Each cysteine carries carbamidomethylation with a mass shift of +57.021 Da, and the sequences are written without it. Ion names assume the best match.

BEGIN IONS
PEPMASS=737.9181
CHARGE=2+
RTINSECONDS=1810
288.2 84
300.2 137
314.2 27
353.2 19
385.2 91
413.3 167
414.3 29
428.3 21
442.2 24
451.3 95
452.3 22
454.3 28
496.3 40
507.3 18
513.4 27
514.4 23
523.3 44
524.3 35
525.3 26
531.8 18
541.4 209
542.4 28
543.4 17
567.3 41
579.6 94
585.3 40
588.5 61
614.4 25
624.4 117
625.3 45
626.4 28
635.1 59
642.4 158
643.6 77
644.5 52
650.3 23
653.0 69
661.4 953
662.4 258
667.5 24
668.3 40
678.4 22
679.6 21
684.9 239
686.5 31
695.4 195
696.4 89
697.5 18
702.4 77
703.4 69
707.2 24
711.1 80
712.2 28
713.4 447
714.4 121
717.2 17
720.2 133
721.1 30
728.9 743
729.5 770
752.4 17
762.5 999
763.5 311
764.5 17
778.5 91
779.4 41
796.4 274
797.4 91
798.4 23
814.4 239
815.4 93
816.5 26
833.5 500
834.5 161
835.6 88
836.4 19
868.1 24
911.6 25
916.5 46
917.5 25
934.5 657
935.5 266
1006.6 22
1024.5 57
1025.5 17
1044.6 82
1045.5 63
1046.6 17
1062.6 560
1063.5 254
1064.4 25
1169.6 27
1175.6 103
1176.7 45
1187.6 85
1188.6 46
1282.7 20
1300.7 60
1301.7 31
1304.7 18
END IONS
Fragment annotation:
288.2 y2 +LR
451.3 y3 +Y
661.4 y5 +PL
762.5 y6 +T
833.5 y7 +A
934.5 y8 +T
1062.6 y9 +Q
1175.6 y10 +I
588.5 y10^2
653.0 y11^2 +E
300.2 b3 +VAE
413.3 b4 +I
541.4 b5 +Q
642.4 b6 +T
713.4 b7 +A
814.4 b8 +T
911.6 b9 +P
1024.5 b10 +L
1187.6 b11 +Y
1300.7 b12 +L
916.5 y8-H2O
1044.6 y9-H2O
523.3 b5-H2O
624.4 b6-H2O
695.4 b7-H2O
796.4 b8-H2O
1006.6 b10-H2O
1169.6 b11-H2O
1282.7 b12-H2O
385.2 a4
513.4 a5
614.4 a6
728.9 precursor-H2O^2
414.3 b4 M+1
452.3 y3 M+1
542.4 b5 M+1
662.4 y5 M+1
714.4 b7 M+1
763.5 y6 M+1
834.5 y7 M+1
935.5 y8 M+1
1025.5 b10 M+1
1063.5 y9 M+1
1176.7 y10 M+1
1188.6 b11 M+1
1301.7 b12 M+1
Interpretation: VAEIQTATPLYLR
P(correct): 99%
Modifications: none | Share of listed intensity explained: 74% | Backbone bonds with an ion: 11 of 12 | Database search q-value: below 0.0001

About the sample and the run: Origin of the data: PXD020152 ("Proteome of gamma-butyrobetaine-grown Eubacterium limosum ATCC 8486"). The biological source of the sample is Eubacterium limosum. Conditions of this sample: strain: ATCC 8486; genome: CP019962.1; material: cells; treatment: gamma-butyrobetaine as growth substrate; dose: 50 mM; medium: defined anaerobic low salt medium. Protease for the digest: trypsin. The instrument used was Orbitrap Fusion. Fragment m/z values are accurate only to about 0.5.